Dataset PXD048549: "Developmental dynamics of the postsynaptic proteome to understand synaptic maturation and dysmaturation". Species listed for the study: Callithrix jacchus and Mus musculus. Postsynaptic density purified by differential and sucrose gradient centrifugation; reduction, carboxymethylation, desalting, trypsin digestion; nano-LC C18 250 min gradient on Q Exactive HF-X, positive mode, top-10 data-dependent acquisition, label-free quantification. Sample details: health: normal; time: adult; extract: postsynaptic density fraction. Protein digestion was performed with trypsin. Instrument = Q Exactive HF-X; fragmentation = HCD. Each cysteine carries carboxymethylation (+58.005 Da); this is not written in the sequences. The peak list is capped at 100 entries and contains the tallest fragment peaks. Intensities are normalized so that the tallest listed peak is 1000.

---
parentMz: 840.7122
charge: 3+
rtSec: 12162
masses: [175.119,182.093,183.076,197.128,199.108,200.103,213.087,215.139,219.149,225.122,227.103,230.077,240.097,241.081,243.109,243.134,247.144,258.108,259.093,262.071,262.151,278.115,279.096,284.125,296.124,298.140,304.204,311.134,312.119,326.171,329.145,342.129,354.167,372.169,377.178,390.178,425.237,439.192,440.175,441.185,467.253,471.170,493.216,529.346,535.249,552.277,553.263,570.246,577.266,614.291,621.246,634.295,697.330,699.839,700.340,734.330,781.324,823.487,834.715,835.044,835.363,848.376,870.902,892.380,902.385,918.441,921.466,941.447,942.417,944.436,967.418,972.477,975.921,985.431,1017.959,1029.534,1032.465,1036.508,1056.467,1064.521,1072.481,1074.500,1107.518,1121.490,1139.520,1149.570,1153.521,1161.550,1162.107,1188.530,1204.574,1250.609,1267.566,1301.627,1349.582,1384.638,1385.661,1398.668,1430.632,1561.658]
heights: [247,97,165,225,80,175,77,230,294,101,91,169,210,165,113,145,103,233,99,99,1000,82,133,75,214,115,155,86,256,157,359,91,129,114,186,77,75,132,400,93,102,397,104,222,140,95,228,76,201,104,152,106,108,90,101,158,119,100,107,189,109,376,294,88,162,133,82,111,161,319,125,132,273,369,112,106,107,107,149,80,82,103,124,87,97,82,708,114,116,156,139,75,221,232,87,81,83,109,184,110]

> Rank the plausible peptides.
QAEQLFNQMYNPAHNIEDDSR (99%)

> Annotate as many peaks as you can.
175.119 (y1+) | 182.093 (b2-H2O+) | 183.076 (b2-NH3+) | 200.103 (b2+) | 215.139 (int IE-CO) | 225.122 (int IE-H2O) | 240.097 (int EQ-H2O) | 243.109 (int NQ) | 243.134 (int IE) | 258.108 (int EQ) | 262.151 (y2+) | 278.115 (int YN) | 311.134 (b3-H2O+) | 312.119 (b3-NH3+) | 329.145 (b3+) | 377.178 (y3+) | 390.178 (int FNQ) | 439.192 (b4-H2O+) | 440.175 (b4-NH3+) | 493.216 (y8++) | 552.277 (b5-H2O+) | 553.263 (b5-NH3+) | 577.266 (y10++) | 621.246 (y5+) | 734.330 (y6+) | 834.715 (parent-H2O+++) | 835.044 (parent-NH3+++) | 848.376 (y7+) | 902.385 (y15++) | 941.447 (b8-H2O+) | 967.418 (y8-H2O+) | 975.921 (y16++) | 985.431 (y8+) | 1032.465 (y17++) | 1056.467 (y9+) | 1072.481 (b18++) | 1121.490 (b19-NH3++) | 1153.521 (y10+) | 1267.566 (y11+) | 1349.582 (b11-H2O+) | 1430.632 (y12+) | 1561.658 (y13+)

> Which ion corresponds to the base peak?
m/z 262.151, ion y2+, the last 2 residues (SR), charge 1+.

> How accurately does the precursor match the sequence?
Calc. m/z 840.7118, error +0.5 ppm.

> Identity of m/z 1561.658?
The signal at m/z 1561.658 is annotated y13+: the last 13 residues (MYNPAHNIEDDSR), charge 1+.